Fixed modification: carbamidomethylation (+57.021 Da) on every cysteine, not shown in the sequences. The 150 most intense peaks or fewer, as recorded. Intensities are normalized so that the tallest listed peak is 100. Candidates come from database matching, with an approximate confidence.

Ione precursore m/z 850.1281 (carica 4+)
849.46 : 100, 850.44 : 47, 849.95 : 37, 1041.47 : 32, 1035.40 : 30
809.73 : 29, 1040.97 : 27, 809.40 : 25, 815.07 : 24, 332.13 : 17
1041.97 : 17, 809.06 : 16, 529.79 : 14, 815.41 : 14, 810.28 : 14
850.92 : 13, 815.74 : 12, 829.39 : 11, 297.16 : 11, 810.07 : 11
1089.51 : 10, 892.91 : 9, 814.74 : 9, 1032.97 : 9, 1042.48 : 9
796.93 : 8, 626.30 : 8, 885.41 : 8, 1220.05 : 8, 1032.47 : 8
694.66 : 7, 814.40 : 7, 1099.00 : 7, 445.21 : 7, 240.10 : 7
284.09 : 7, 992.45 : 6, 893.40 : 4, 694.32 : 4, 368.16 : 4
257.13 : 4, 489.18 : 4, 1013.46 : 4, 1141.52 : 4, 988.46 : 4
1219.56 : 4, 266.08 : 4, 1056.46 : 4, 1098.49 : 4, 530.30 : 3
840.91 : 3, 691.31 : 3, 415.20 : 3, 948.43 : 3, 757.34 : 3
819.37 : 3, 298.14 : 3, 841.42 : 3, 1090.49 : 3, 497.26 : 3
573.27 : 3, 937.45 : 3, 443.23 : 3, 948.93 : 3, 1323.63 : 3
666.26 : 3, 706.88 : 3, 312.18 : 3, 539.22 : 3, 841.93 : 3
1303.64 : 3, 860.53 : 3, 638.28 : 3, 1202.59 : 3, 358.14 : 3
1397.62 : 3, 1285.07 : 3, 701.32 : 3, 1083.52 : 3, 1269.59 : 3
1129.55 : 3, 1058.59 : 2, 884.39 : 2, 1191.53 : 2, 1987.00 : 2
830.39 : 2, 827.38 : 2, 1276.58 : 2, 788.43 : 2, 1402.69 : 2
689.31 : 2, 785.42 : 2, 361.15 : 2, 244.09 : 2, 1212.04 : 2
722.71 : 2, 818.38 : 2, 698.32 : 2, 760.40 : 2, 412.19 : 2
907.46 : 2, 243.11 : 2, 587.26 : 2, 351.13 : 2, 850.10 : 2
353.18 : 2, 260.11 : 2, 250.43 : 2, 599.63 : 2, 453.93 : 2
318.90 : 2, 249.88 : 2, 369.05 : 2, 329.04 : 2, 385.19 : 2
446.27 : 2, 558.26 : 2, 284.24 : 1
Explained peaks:
* 312.18 = y2 +HR
* 497.26 = y4 +NA
* 626.30 = y5 +E
* 757.34 = y6 +M
* 885.41 = y7 +Q
* 1013.46 = y8 +Q
* 1141.52 = y9 +Q
* 1269.59 = y10 +Q
* 1397.62 = y11 +Q
* 827.38 = y13²⁺ +QQ
* 892.91 = y14²⁺ +M
* 638.28 = y15³⁺ +Q
* 992.45 = y16²⁺ +A
* 1040.97 = y17²⁺ +P
* 694.32 = y17³⁺
* 1098.49 = y18²⁺ +D
* 1219.56 = y21²⁺ +GGQ
* 1285.07 = y22²⁺ +M
* 1089.51 = y28³⁺
* 332.13 = b3 +MAE
* 445.21 = b4 +L
* 573.27 = b5 +Q
* 701.32 = b6 +Q
* 829.39 = b7 +Q
* 818.38 = y13-H2O²⁺
* 884.39 = y14-NH3²⁺
* 948.43 = y15-NH3²⁺
* 1032.47 = y17-NH3²⁺
* 1276.58 = y22-NH3²⁺
* 1056.46 = b10-H2O
* 243.11 = internal GGQ
* 297.16 = internal PAQ
* 358.14 = internal GGQD
* 385.19 = internal QQQ
* 412.19 = internal QDPA
* 694.66 = y17³⁺ M+1
* 830.39 = b7 M+1
* 893.40 = y14²⁺ M+1
* 948.93 = y15-NH3²⁺ M+1
* 1032.97 = y17-NH3²⁺ M+1
* 1041.47 = y17²⁺ M+1
* 1041.97 = y17²⁺ M+2
* 1042.48 = y17²⁺ M+3
* 1099.00 = y18²⁺ M+1
* 1220.05 = y21²⁺ M+1
Putative IDs:
#1 MAELQQQMGGQDPAQMQQQQQQQMENAHR (prob. 99%)
Modified residues: none | Elemental formula: C134H217N47O49S4 | Intensity explained: 34% | Bonds covered: 22 of 28 | Organism: Nematostella vectensis | Stretches of unproven order: A2-E3, G9-Q11, N26-A27, H28-R29

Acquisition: Sample from Nematostella vectensis. Digestion was done with trypsin. Fragmentation: HCD; instrument: Q Exactive.